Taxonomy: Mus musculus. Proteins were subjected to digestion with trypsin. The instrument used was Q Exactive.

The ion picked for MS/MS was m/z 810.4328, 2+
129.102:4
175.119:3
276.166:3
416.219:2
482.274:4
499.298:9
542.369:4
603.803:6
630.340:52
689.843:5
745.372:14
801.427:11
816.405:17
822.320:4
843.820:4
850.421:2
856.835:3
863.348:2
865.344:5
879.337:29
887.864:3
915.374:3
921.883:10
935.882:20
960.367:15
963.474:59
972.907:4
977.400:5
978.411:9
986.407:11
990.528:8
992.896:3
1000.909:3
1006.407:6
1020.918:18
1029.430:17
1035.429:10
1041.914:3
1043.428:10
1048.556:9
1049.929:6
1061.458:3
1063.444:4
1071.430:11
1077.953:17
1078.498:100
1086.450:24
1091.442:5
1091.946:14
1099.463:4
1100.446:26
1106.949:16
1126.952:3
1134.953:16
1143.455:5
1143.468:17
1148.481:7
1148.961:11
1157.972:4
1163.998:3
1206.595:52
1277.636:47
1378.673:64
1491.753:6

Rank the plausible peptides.
KLTAKDFADMPNLR
Match probability: 0.99
Lower-ranked matches: none in contention

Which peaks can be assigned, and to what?
| m/z | ion |
|---|---|
| 1078.50 | y9 |
| 1378.67 | y12 |
| 963.47 | y8 |
| 1206.60 | y10 |
| 630.34 | y5 |
| 1277.64 | y11 |
| 816.41 | y7 |
| 745.37 | y6 |
| 801.43 | prec-H2O^2 |
| 499.30 | y4 |
| 990.53 | b9 |
| 603.80 | y10^2 |
| 1491.75 | y13 |
| 689.84 | y12^2 |
| 482.27 | y4-NH3 |
| 542.37 | b5 |
| 175.12 | y1 |

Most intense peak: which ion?
It is y9 at m/z 1078.498: the last 9 residues (DFADMPNLR), charge 1+.

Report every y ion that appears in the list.
y1, y4, y5, y6, y7, y8, y9, y10, y11, y12 and y13.